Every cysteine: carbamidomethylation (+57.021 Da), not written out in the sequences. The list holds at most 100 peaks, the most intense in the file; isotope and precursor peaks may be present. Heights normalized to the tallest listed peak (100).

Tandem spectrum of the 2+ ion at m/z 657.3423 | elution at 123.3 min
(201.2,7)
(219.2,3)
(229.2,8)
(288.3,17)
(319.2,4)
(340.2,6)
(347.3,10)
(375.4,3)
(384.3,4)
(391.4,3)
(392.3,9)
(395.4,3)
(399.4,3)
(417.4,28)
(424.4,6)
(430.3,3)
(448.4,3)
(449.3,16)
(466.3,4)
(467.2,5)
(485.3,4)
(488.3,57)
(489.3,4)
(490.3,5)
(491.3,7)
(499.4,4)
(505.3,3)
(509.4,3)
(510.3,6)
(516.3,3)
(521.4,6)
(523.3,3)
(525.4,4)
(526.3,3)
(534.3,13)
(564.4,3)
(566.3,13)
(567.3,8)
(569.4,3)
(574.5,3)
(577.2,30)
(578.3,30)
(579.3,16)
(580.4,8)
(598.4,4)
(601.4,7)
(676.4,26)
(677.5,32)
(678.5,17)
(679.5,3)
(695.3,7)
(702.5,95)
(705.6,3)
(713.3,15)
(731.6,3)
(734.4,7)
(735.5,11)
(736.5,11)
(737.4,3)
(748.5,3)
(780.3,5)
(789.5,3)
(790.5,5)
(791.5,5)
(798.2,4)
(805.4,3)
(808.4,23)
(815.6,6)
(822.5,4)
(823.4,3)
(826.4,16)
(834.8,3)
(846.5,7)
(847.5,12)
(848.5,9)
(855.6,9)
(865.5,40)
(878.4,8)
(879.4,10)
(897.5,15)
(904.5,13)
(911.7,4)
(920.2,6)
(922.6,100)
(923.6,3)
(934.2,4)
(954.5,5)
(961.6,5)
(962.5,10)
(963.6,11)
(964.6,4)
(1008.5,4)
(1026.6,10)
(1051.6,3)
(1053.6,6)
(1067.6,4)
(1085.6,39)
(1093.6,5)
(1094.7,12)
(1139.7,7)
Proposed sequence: DLYGYTLAELR 0.99
Modifications: none
Elemental formula: C60H92N14O19
Calculated monoisotopic mass: 1312.6663 Da
Share of listed intensity explained: 54%
Protein's organism: Bdellovibrio bacteriovorus
Peak identities:
| m/z | ion |
|---|---|
| 201.2 | a2 |
| 229.2 | b2 |
| 288.3 | y2 |
| 392.3 | b3 |
| 417.4 | y3 |
| 449.3 | b4 |
| 488.3 | y4 |
| 489.3 | y4 iso1 |
| 534.3 | y9-H2O++ |
| 601.4 | y5 |
| 695.3 | b6-H2O |
| 702.5 | y6 |
| 713.3 | b6 |
| 808.4 | b7-H2O |
| 826.4 | b7 |
| 847.5 | y7-H2O |
| 865.5 | y7 |
| 879.4 | b8-H2O |
| 897.5 | b8 |
| 904.5 | y8-H2O |
| 922.6 | y8 |
| 923.6 | y8 iso1 |
| 1008.5 | b9-H2O |
| 1026.6 | b9 |
| 1067.6 | y9-H2O |
| 1085.6 | y9 |
| 1139.7 | b10 |

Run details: The sample: organism: Bdellovibrio bacteriovorus; material: cells; extract: sucrose gradient top fraction (soluble cytosolic proteins); method: LTQ Orbitrap Velos, CID, 120 min stepped gradient. Proteins were cut into peptides with trypsin. How were the ions fragmented? By CID. MS2 resolution: low (0.5 m/z tolerance).